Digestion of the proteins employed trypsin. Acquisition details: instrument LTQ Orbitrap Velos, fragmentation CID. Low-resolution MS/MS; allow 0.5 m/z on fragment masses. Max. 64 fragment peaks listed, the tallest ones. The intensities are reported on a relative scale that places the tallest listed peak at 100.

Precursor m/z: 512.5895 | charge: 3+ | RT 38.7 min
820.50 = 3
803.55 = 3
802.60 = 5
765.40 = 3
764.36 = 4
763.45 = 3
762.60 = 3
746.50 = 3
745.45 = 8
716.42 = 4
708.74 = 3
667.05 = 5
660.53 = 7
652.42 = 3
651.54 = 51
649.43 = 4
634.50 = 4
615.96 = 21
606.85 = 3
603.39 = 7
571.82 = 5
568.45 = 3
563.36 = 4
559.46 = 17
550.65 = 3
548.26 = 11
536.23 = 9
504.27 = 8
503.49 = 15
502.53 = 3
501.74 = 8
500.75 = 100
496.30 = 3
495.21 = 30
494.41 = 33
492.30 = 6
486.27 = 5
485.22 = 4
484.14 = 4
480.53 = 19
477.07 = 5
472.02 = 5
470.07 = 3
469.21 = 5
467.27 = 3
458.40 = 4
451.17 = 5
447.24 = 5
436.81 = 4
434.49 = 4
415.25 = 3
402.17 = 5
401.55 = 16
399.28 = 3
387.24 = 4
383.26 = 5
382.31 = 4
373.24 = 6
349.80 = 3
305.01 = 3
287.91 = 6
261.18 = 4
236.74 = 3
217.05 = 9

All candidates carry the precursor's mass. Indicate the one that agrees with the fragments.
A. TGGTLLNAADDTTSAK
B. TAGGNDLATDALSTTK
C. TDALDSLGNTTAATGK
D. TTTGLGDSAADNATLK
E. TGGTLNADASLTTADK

The answer is C.

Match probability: 99%
Labelled peaks: 217.05 b2, 447.24 y5, 494.41 b10++, 536.23 b11-H2O++, 548.26 y6, 559.46 y12-H2O++, 603.39 b6, 649.43 y7, 651.54 y14-H2O++, 716.42 b7, 820.50 y9